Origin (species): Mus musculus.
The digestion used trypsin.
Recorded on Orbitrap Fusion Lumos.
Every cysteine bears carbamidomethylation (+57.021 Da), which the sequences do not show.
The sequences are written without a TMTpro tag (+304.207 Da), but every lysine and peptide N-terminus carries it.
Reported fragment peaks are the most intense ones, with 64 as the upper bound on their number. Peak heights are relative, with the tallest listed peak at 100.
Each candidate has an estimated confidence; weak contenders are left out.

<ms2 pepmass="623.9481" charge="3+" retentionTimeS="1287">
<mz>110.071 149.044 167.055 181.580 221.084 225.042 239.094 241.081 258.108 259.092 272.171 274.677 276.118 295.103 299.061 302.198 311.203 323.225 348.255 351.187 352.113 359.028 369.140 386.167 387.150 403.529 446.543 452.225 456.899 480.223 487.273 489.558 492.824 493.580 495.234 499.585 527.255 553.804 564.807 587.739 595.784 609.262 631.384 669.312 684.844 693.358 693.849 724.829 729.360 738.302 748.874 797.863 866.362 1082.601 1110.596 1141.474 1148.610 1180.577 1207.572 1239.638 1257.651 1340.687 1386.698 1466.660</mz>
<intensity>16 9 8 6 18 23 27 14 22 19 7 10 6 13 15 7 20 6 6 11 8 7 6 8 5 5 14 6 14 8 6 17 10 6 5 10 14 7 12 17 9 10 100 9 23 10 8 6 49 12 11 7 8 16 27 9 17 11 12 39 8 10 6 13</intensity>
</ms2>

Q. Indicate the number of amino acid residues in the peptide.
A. 13 residues in total.

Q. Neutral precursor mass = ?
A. Neutral mass = 3 × (m/z − 1.00728) = 1868.822 Da.

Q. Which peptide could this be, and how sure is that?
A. {"SRT[Phospho]PSASHEEQQE": 0.90}

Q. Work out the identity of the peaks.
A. 276.118 = y2; 1141.474 = y10; 274.677 = b2 2+; 729.360 = b3; 669.312 = b9 2+; 1466.660 = b10; 797.863 = b11 2+; 258.108 = y2-H2O; 259.092 = y2-NH3; 386.167 = y3-H2O; 387.150 = y3-NH3; 631.384 = b3-H3PO4; 487.273 = b7-H3PO4 2+; 527.255 = b7-H2O 2+; 1110.596 = b8-H3PO4; 595.784 = b8-H2O 2+; 1239.638 = b9-H3PO4; 684.844 = b10-H3PO4 2+; 724.829 = b10-H2O 2+; 748.874 = b11-H3PO4 2+; 480.223 = internal PSASH; 609.262 = internal PSASHE; 110.071 = imm(H)

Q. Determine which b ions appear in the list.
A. b2, b3, b9, b10 and b11.